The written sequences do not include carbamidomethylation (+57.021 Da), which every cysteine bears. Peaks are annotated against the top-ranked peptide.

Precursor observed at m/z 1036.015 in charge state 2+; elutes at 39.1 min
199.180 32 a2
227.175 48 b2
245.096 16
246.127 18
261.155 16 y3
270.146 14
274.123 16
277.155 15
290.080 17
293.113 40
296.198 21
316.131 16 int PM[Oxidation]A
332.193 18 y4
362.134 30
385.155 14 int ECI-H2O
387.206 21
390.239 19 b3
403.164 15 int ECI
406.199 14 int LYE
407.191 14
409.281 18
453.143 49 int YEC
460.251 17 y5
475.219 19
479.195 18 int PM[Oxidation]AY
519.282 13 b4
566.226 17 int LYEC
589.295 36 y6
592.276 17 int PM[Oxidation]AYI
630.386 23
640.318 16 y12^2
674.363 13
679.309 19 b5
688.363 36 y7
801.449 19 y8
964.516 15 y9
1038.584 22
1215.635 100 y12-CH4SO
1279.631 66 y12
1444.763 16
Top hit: LLYECIPM[Oxidation]AYIVEQAGGK
Certainty: near certain, 99%
PTMs: oxidation on M8; Molecular formula: C93H147N21O28S2; Calculated mass: 2070.0166 Da; Cleavages seen: 12 of 17; Precursor neutral mass: 2070.015 Da

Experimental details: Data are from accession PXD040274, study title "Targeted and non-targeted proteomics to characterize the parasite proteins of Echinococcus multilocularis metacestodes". The biological material was derived from Echinococcus multilocularis. Conditions of this sample: material: metacestode vesicle tissue; method: nanoLC C18, Q Exactive, data-dependent label-free. The digest was prepared with trypsin. Fragmentation | HCD.